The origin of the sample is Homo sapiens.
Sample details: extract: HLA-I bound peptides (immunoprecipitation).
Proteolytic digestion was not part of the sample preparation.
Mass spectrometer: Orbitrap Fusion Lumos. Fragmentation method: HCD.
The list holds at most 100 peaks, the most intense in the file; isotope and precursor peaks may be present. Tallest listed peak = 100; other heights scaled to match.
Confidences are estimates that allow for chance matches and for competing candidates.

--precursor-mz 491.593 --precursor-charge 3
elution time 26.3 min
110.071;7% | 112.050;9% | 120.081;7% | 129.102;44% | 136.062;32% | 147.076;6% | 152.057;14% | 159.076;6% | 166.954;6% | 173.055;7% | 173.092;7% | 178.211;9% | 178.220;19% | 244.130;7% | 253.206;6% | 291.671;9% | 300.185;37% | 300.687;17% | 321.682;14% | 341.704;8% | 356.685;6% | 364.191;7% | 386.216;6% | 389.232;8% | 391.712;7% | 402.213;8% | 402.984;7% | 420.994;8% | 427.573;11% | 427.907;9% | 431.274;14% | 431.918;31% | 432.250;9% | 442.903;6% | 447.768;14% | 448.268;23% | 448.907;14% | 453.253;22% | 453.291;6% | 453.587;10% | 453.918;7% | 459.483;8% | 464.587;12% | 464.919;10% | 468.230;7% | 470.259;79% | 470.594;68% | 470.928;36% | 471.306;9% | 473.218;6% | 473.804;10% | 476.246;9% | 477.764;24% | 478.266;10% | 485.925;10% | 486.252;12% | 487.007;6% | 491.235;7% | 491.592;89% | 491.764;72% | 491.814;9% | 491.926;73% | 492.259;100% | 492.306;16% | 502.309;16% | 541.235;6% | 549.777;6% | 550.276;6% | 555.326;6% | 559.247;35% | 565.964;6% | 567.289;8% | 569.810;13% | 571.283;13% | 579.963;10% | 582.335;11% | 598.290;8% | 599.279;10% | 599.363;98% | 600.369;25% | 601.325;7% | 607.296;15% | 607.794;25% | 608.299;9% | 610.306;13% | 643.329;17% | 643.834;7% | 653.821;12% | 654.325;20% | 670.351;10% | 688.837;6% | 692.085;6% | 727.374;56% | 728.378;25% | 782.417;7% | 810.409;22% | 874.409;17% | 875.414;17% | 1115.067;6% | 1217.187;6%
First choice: DGERLVGM[Oxidation]PAKRQ
Confidence: 99%
Also possible: nothing close
Elemental formula: C60H105N21O20S
Calculated monoisotopic mass: 1471.7565 Da
Intensity explained: 51%
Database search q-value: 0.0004
Observed mass: 1471.757 Da
Residues the ladder does not order: E3-L5, K11-R12
Labelled peaks: precursor+++ M+2 at 492.259 | y_5+ at 599.363 | precursor+++ at 491.592 | precursor-CH4SO+++ at 470.259 | precursor+++ M+1 at 491.926 | precursor-CH4SO+++ M+1 at 470.594 | b_7+ at 727.374 | y_5++ at 300.185 | precursor-CH4SO+++ M+2 at 470.928 | b_7+ M+1 at 728.378 | y_5+ M+1 at 600.369 | y_12+++ at 453.253 | b_8-CH4SO+ at 810.409 | y_5++ M+1 at 300.687 | b_8+ at 874.409 | b_8+ M+1 at 875.414 | y_4+ at 502.309 | y_3+ at 431.274 | b_5+ at 571.283 | y_5-NH3+ at 582.335 | b_6+ at 670.351 | y_12+++ M+1 at 453.587 | y_5-NH3++ at 291.671 | y_7++ at 402.213 | b_7++ at 364.191 | y_12+++ M+2 at 453.918 | b_2+ at 173.055 | internal PAKR at 453.291 | y_1+ at 147.076